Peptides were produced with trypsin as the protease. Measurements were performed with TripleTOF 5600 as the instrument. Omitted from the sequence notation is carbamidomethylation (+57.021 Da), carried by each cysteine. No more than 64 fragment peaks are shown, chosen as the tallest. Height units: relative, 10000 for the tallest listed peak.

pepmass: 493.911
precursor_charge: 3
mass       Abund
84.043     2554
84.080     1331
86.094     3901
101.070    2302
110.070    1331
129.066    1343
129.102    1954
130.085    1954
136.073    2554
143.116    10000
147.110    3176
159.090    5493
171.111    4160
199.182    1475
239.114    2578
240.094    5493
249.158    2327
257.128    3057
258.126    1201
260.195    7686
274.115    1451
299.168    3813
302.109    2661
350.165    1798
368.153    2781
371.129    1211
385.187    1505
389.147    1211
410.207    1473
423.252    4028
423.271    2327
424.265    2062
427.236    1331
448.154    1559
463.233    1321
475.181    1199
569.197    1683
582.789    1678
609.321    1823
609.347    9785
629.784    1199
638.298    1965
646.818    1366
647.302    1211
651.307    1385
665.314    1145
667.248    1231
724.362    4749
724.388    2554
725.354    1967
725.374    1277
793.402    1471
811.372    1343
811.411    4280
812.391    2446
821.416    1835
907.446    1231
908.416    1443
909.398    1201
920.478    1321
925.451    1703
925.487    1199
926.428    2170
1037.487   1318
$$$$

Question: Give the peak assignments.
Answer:
147.110	y(1) +K
260.195	y(2) +L
609.347	y(4) +WY
724.362	y(5) +D
811.411	y(6) +S
925.451	y(7) +N
463.233	y(7)++
171.111	b(2) +GL
299.168	b(3) +Q
427.236	b(4) +Q
129.102	y(1)-H2O
130.085	y(1)-NH3
793.402	y(6)-H2O
907.446	y(7)-H2O
908.416	y(7)-NH3
410.207	b(4)-NH3
143.116	a(2)
385.187	internal QQQ
389.147	internal SDW
84.043	Q-NH3 immonium
84.080	K-NH3 immonium
86.094	L/I immonium
101.070	Q immonium
136.073	Y immonium
159.090	W immonium

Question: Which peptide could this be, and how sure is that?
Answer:
1. GLQQQNSDWYLK: 99%

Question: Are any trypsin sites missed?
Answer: No missed sites.

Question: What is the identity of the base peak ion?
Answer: Peak m/z 143.116 -> a(2): the first 2 residues (GL), charge 1+, minus CO.

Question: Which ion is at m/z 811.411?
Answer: m/z 811.411 is due to y(6), that is, the last 6 residues (SDWYLK), charge 1+.

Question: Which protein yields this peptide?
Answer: Ras GTPase-activating-like protein IQGAP1 (IQGAP1, P46940), residues 337 to 348.